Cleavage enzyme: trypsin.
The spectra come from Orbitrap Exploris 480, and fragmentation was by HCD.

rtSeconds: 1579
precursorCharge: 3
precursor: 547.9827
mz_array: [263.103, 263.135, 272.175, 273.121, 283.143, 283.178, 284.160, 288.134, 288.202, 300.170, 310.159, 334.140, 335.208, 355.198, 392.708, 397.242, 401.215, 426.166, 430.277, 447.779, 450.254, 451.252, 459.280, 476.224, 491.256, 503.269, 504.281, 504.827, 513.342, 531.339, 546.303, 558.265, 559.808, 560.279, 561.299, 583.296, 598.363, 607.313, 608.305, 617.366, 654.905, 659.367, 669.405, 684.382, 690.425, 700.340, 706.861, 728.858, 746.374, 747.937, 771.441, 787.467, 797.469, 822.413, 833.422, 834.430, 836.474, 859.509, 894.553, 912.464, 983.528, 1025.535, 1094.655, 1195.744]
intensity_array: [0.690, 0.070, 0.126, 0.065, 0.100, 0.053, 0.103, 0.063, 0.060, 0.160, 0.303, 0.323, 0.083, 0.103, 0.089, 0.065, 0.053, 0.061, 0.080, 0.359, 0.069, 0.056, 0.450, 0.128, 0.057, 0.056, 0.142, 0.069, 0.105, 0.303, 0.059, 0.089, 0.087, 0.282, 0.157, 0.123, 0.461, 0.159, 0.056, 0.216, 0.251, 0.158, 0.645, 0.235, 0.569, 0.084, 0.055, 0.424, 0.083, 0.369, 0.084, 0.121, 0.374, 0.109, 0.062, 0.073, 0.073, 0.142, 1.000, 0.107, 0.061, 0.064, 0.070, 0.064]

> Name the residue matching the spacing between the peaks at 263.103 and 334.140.
Here the gap is 71.037, a match for alanine (A) with its residue mass of 71.037.

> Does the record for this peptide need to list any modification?
Modifications to report: none.

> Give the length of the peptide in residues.
The peptide has 15 residues.

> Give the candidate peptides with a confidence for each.
FDALTSLPKPIQGVR, 0.99

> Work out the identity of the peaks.
b2: 263.103
b3: 334.140
y6²⁺: 335.208
y8²⁺: 447.779
y11²⁺: 598.363
y12²⁺: 654.905
y6: 669.405
y13²⁺: 690.425
y14²⁺: 747.937
y8: 894.553